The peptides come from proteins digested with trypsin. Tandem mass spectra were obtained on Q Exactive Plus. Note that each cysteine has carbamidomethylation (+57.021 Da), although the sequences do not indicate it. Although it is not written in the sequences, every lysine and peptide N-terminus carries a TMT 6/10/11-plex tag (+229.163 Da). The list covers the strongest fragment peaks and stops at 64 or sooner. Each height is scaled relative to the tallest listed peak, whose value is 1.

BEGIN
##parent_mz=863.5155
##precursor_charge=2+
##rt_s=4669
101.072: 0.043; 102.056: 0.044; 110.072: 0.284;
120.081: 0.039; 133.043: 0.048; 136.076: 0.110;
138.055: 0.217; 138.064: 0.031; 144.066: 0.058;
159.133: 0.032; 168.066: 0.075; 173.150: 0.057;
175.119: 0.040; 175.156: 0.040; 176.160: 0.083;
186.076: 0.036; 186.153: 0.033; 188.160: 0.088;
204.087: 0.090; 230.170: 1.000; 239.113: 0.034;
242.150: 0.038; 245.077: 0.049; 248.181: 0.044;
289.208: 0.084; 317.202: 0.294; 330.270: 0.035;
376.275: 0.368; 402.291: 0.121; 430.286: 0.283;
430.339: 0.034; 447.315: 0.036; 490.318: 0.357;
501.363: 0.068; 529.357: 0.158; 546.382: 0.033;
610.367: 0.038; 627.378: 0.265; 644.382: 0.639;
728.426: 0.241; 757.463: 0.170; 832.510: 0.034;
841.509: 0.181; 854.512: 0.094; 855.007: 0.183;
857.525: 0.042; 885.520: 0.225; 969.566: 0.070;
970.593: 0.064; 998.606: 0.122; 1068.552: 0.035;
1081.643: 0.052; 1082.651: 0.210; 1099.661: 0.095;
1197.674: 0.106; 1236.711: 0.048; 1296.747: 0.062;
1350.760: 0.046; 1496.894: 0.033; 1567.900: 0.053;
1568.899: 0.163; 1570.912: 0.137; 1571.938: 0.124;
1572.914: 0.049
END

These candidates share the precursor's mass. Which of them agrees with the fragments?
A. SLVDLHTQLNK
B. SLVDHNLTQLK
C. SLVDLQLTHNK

Answer: C

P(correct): 99%
Identified fragments:
ion	m/z
cleaved tag	230.170
b4	644.382
y1	376.275
y2	490.318
b1	317.202
H immonium	110.072
b2	430.286
y3	627.378
y4	728.426
b6	885.520
y7	1082.651
precursor-NH3 2+	855.007
y5	841.509
b5	757.463
b3	529.357
b7	998.606
a2	402.291
y8	1197.674
b8	1099.661
precursor-H2O 2+	854.512
a1	289.208
y6	969.566
a3	501.363
y9	1296.747
b8-H2O	1081.643
b9	1236.711
b10	1350.760
Q immonium	101.072
a6	857.525
internal LQ	242.150
internal TH	239.113